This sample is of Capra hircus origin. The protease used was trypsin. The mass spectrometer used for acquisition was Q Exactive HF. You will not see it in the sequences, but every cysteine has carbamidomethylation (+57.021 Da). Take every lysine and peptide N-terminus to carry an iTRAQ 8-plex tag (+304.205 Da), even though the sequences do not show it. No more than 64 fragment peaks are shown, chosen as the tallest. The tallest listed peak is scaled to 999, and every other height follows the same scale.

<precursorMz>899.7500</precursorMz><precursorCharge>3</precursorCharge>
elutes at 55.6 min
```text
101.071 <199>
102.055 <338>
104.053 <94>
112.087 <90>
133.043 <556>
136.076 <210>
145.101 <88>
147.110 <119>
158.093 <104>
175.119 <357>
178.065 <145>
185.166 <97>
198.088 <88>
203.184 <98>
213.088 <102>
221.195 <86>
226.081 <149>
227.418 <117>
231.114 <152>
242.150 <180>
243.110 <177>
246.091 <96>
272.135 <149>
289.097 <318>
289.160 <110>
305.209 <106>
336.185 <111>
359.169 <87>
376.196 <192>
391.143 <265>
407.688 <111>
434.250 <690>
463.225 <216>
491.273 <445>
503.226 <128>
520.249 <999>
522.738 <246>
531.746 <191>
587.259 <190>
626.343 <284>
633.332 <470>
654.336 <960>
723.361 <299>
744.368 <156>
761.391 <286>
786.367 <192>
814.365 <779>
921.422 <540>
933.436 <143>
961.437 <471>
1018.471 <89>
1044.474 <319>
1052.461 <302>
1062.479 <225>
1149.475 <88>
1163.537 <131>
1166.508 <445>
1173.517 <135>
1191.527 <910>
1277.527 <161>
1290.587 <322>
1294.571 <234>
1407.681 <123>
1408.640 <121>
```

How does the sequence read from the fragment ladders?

The precursor, m/z 899.7500 with charge state 3+, has neutral mass 2696.228 Da.

We read the y series from the C-terminus, starting from water plus a proton (19.018):
y1 175.119: +156.101 = R
y2 289.160: +114.041 = N
y3 376.196: +87.036 = S
y4 463.225: +87.029 = S
y5 520.249: +57.024 = G
y6 633.332: +113.083 = L/I
y7 761.391: +128.059 = Q
y8 921.422: +160.031 = C(+57.02)
y9 1052.461: +131.039 = M
y10 1166.508: +114.047 = N
y11 1294.571: +128.063 = Q
From the last y ion to the intact peptide (MH+): 1402.66 = a gap (residues unknown)

b-ion series, N-terminus onward, starting at 1.007 (a proton):
b1 434.250: +433.243 = E with the terminal +304.21
b2 491.273: +57.023 = G
b3 654.336: +163.063 = Y
b4 814.365: +160.029 = C(+57.02)
b5 961.437: +147.072 = F
b6 1062.479: +101.042 = T
b7 1191.527: +129.048 = E
b8 1290.587: +99.060 = V

Joining the ladders at b 1290.587 and y 1294.571: 113.08 = L/I

It matches EGYCFTEVLQNMCQIGSSNR, which is 2696.230 Da by calculation. Caveat: nothing in these steps tells L from I.

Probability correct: 99%
Ion assignments: 101.071 is Q immonium; 102.055 is E immonium; 104.053 is M immonium; 112.087 is R-NH3 immonium; 133.043 is C(cam) immonium; 136.076 is Y immonium; 158.093 is y1-NH3; 175.119 is y1; 242.150 is int. LQ; 243.110 is int. QN; 246.091 is int. NM; 272.135 is y2-NH3; 289.097 is int. CQ; 289.160 is y2; 359.169 is y3-NH3; 376.196 is y3; 434.250 is b1; 463.225 is y4; 491.273 is b2; 503.226 is y5-NH3; 520.249 is y5; 626.343 is a3; 633.332 is y6; 654.336 is b3; 744.368 is y7-NH3; 761.391 is y7; 814.365 is b4; 921.422 is y8; 933.436 is y16-H2O^2; 961.437 is b5; 1044.474 is b6-H2O; 1052.461 is y9; 1062.479 is b6; 1149.475 is y10-NH3; 1163.537 is a7; 1166.508 is y10; 1173.517 is b7-H2O; 1191.527 is b7; 1277.527 is y11-NH3; 1290.587 is b8; 1294.571 is y11